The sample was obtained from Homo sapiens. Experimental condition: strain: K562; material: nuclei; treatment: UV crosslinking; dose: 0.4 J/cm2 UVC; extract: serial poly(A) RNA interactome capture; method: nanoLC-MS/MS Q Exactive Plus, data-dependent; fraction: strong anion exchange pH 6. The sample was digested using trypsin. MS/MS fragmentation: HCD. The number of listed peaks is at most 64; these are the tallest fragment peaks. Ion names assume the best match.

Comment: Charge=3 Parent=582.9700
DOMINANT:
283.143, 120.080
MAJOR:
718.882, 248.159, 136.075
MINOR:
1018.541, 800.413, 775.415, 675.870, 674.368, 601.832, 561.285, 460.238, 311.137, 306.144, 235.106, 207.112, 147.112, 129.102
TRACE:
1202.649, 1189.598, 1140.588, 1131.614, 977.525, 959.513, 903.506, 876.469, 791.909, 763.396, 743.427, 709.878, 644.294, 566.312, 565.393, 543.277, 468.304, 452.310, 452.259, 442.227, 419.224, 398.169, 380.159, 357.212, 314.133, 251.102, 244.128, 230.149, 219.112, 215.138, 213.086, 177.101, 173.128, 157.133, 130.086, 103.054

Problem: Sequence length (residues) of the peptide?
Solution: The peptide has 15 residues.

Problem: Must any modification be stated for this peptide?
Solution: No, none.

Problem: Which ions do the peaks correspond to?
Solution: 120.080 imm. F | 129.102 y1-18 | 130.086 y1-17 | 136.075 imm. Y | 147.112 y1 | 207.112 int SF-28 | 213.086 int PD | 215.138 int TI | 219.112 int FA | 230.149 y2-18 | 235.106 int SF | 244.128 int DK | 248.159 y2 | 251.102 int YS | 283.143 a2 | 306.144 int SFA | 311.137 b2 | 314.133 int TPD | 357.212 int LDK | 380.159 b3-18 | 398.169 b3 | 419.224 int SFAL | 442.227 y4-18 | 452.259 y8^2 | 460.238 y4 | 543.277 y5-18 | 561.285 y5 | 566.312 y10^2 | 601.832 y11^2 | 674.368 y6 | 709.878 y13-18^2 | 718.882 y13^2 | 775.415 y7 | 800.413 y14^2 | 903.506 y8 | 1018.541 y9 | 1131.614 y10 | 1202.649 y11

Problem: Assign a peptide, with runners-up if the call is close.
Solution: FYSFALDKTITPDTK [very strong, 99%]

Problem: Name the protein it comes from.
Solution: Msx2-interacting protein (SPEN, Q96T58), residues 1431 to 1445.